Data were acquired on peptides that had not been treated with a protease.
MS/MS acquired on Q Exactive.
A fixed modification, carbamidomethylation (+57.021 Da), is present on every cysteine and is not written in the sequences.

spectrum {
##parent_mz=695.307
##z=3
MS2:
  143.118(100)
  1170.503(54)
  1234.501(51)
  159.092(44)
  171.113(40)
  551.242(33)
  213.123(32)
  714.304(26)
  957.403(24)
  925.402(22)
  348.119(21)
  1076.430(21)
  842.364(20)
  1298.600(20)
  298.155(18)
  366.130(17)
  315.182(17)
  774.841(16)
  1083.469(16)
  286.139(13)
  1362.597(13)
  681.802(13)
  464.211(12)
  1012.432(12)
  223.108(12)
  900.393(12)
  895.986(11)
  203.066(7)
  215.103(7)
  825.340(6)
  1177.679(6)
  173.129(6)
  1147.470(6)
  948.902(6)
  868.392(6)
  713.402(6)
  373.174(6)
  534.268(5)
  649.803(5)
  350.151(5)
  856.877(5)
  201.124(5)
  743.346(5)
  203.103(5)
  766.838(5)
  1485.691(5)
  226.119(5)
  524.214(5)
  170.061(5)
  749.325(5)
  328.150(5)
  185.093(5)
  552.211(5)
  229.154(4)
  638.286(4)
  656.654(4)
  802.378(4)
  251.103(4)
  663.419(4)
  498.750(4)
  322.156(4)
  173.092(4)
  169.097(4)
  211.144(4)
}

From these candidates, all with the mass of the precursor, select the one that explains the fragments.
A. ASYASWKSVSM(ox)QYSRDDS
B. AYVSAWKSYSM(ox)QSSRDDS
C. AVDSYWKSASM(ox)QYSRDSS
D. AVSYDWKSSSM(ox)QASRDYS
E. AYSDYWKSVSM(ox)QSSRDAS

Chosen: C (AVDSYWKSASM(ox)QYSRDSS). In terms of matched b and y ions, the counts are 1 for A, 1 for B, 14 for C, 7 for D and 5 for E.

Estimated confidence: near certain
Peak identities:
- a2, 143.118
- immonium W, 159.092
- b2, 171.113
- internal-DS, 203.066
- internal-VD, 215.103
- internal-SY-CO, 223.108
- internal-SY, 251.103
- b3, 286.139
- internal-WK, 315.182
- internal-YW-CO, 322.156
- internal-DSY-H2O, 348.119
- internal-YW, 350.151
- internal-DSY, 366.130
- b4, 373.174
- y4, 464.211
- y5, 551.242
- internal-DSYW, 552.211
- y12-CH4SO(2+), 649.803
- y12(2+), 681.802
- y6, 714.304
- y13(2+), 774.841
- y7-NH3, 825.340
- y7, 842.364
- y8-CH4SO, 925.402
- y16(2+), 957.403
- y9-CH4SO, 1012.432
- y9, 1076.430
- y10-CH4SO, 1083.469
- y10, 1147.470
- y11-CH4SO, 1170.503
- y11, 1234.501
- y12-CH4SO, 1298.600
- y12, 1362.597